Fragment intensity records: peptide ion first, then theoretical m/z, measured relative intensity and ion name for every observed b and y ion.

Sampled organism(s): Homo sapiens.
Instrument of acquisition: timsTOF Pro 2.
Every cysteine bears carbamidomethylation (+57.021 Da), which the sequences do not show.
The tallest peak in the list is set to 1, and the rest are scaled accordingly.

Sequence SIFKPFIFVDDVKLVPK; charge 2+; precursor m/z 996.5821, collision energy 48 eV
244.166 0.698 y2
476.287 0.349 b4
573.340 0.434 b5
584.413 0.745 y5
683.481 0.415 y6
833.492 1.000 b7
913.535 0.311 y8
980.560 0.500 b8
1079.629 0.368 b9
1309.683 0.396 b11
1408.751 0.387 b12
1419.825 0.377 y12
1516.877 0.377 y13

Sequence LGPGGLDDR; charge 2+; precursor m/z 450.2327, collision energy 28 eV
290.146 0.363 y2
325.187 0.229 b4
405.173 0.420 y3
518.257 0.166 y4
575.278 0.720 y5
632.300 1.000 y6
729.353 0.388 y7
786.374 0.586 y8

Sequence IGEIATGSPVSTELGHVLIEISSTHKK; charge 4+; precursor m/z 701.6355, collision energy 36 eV
300.155 1.000 b3
344.193 0.590 y6++
412.267 0.590 y3
413.239 0.486 b4
484.277 0.472 b5
600.346 0.938 y5
687.378 0.507 y6
696.404 0.535 y12++
724.915 0.618 y13++
729.378 0.285 b8
781.457 0.812 y14++
800.462 0.368 y7
824.931 0.597 b17++
845.978 0.472 y15++
881.473 0.451 b18++
896.502 0.306 y16++
925.499 0.438 b10
929.505 0.715 y8
940.018 0.500 y17++
989.552 0.479 y18++
1012.531 0.264 b11
1038.078 0.542 y19++
1042.589 0.396 y9
1081.594 0.514 y20++
1110.105 0.403 y21++
1155.673 0.361 y10
1160.629 0.479 y22++
1196.148 0.382 y23++
1196.634 0.417 b24++
1252.690 0.681 y24++
1254.742 0.458 y11

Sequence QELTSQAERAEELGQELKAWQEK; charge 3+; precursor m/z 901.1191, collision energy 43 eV
258.108 1.000 b2
590.293 0.172 y4
665.362 0.406 y11++
686.821 0.156 b12++
687.331 0.664 b6
789.425 0.195 y6
900.424 0.461 b16++
902.509 0.539 y7
1031.552 0.289 y8
1115.559 0.555 y19++
1159.611 0.336 y9
1166.082 0.477 y20++
1222.624 0.570 y21++
1243.591 0.492 b11
1278.122 0.164 b22++

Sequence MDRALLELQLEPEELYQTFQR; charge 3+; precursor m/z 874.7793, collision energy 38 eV
303.178 0.100 y2
340.180 0.217 y5++
415.215 0.128 b7++
450.246 0.104 y3
471.758 0.239 b8++
474.213 0.102 b4
478.253 0.102 y7++
535.787 0.426 b9++
551.294 0.117 y4
587.297 0.117 b5
592.329 0.307 b10++
655.822 1.000 y10++
656.850 0.493 b11++
679.352 0.220 y5
700.381 0.261 b6
720.344 0.163 y11++
769.898 0.152 b13++
776.886 0.215 y12++
829.424 0.213 b7
834.419 0.187 b14++
840.915 0.176 y13++
842.416 0.339 y6
890.961 0.211 b15++
897.457 0.137 y14++
942.508 0.070 b8
955.500 0.072 y7
972.493 0.122 b16++
1018.520 0.098 y16++
1036.522 0.100 b17++
1070.566 0.259 b9
1084.542 0.313 y8
1087.046 0.207 b18++
1110.581 0.148 y18++
1183.650 0.067 b10
1213.585 0.141 y9
1224.609 0.104 b20++
1310.638 0.217 y10
1312.693 0.411 b11
1439.680 0.024 y11
1538.788 0.048 b13
1552.764 0.115 y12

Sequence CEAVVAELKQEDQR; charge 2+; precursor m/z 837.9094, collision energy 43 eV
361.118 0.959 b3
460.186 1.000 b4
1045.527 0.740 y8
1257.614 0.151 b11
1314.701 0.904 y11
1372.641 0.356 b12

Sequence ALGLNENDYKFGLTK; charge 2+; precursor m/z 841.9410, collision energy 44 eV
242.150 0.620 b3
248.160 0.620 y2
355.234 0.545 b4
361.245 1.000 y3
418.266 0.355 y4
469.277 0.620 b5
565.334 0.604 y5
598.320 0.719 b6
693.429 0.397 y6
827.389 0.256 b8
856.493 0.256 y7
971.520 0.405 y8
990.453 0.397 b9
1085.563 0.190 y9
1214.605 0.587 y10
1265.616 0.165 b11
1328.648 0.339 y11
1435.722 0.405 b13
1498.754 0.537 y13

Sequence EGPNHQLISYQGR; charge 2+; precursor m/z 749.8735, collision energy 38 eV
398.167 0.733 b4
523.262 0.257 y4
535.226 0.544 b5
610.294 1.000 y5
723.378 0.733 y6
776.369 0.812 b7
836.462 0.317 y7
889.453 0.495 b8
964.521 0.485 y8

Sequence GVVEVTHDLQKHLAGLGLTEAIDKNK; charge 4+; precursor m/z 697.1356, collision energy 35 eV
344.703 1.000 y6++
385.208 0.353 b4
389.251 0.540 y3
459.748 0.440 y8++
484.277 0.613 b5
504.278 0.060 y4
516.290 0.420 y9++
544.801 0.527 y10++
601.343 0.460 y11++
617.362 0.580 y5
665.372 0.520 y13++
672.357 0.513 b12++
688.399 0.847 y6
721.914 0.433 y14++
728.899 0.493 b13++
792.928 0.480 b15++
817.441 0.787 y7
837.410 0.067 b8
849.470 0.560 b16++
854.491 0.333 y16++
877.981 0.547 b17++
918.489 0.500 y8
918.521 0.307 y17++
934.523 0.440 b18++
950.494 0.433 b9
985.047 0.520 b19++
1032.576 0.213 y19++
1049.568 0.713 b20++
1078.553 0.327 b10
1085.087 0.520 b21++
1088.595 0.293 y10
1199.142 0.393 b23++
1201.679 0.313 y11
1206.648 0.267 b11
1258.700 0.147 y12

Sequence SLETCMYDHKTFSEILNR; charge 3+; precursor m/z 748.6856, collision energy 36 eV
201.123 1.000 b2
330.166 0.694 b3
402.246 0.621 y3
431.214 0.519 b4
622.841 0.778 y10++
644.373 0.407 y5
680.354 0.879 y11++
731.405 0.657 y6
761.886 0.852 y12++
827.406 0.944 y13++
865.363 0.556 b14++
878.473 0.528 y7
907.422 0.315 y14++
957.945 0.843 y15++
979.521 0.546 y8
1022.467 0.676 y16++
1079.009 0.398 y17++
1107.616 0.472 y9
1244.675 0.389 y10

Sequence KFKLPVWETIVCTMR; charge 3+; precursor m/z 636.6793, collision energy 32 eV
333.657 0.381 y5++
390.199 0.475 y6++
407.207 0.370 y3
440.723 0.453 y7++
450.279 0.514 b7++
505.244 0.503 y8++
514.800 1.000 b8++
517.350 0.359 b4
565.324 0.690 b9++
567.238 0.359 y4
621.866 0.470 b10++
666.306 0.702 y5
696.344 0.420 y11++
713.471 0.497 b6
779.390 0.392 y6
880.438 0.354 y7
890.468 0.569 y14++
899.550 0.348 b7
1009.481 0.376 y8
1129.641 0.282 b9
1195.560 0.392 y9

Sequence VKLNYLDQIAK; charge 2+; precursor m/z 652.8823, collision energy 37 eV
341.255 0.640 b3
459.293 0.640 y4
574.320 0.560 y5
618.361 0.488 b5
687.404 0.584 y6
731.445 0.800 b6
846.472 0.240 b7
850.467 0.768 y7
964.510 0.368 y8
974.531 0.376 b8
1077.594 0.336 y9
1087.615 1.000 b9
1158.652 0.176 b10
1205.689 0.960 y10